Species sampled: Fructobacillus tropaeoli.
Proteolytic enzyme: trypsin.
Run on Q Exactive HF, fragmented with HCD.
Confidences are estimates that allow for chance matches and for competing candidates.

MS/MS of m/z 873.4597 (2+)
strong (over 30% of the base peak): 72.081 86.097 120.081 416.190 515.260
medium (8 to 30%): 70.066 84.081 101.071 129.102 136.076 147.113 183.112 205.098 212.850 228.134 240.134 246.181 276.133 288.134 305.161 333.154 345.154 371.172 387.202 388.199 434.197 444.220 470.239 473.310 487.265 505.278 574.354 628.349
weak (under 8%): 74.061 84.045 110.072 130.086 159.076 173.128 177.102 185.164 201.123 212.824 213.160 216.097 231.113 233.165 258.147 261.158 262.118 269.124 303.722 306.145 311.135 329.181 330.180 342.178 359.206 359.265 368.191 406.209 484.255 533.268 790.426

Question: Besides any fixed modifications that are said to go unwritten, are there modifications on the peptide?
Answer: None to report.

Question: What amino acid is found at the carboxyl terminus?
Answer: Lysine, symbol K.

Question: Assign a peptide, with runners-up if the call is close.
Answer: AGFGTVLFYTDTNIVK
Probability: 99%

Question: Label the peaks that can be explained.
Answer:
- 72.081: immonium V
- 74.061: immonium T
- 84.081: immonium K-NH3
- 86.097: immonium L/I
- 101.071: a2
- 120.081: immonium F
- 129.102: y1-H2O
- 130.086: y1-NH3
- 136.076: immonium Y
- 147.113: y1
- 159.076: GT internal
- 173.128: TV-CO internal
- 177.102: GF-CO internal
- 183.112: TV-H2O internal
- 185.164: VL-CO internal
- 201.123: TV internal
- 205.098: GF internal
- 213.160: VL internal
- 216.097: TN internal
- 228.134: NI internal
- 233.165: LF-CO internal
- 246.181: y2
- 261.158: LF internal
- 262.118: GFG internal
- 276.133: b3
- 288.134: FGT-H2O internal
- 305.161: a4
- 306.145: FGT internal
- 329.181: TNI internal
- 333.154: b4
- 359.265: y3
- 406.209: a5
- 416.190: b5-H2O
- 434.197: b5
- 473.310: y4
- 505.278: a6
- 515.260: b6-H2O
- 533.268: b6
- 574.354: y5
- 628.349: b7-H2O
- 790.426: y7

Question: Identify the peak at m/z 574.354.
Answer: m/z 574.354 is due to y5, that is, the last 5 residues (TNIVK), charge 1+.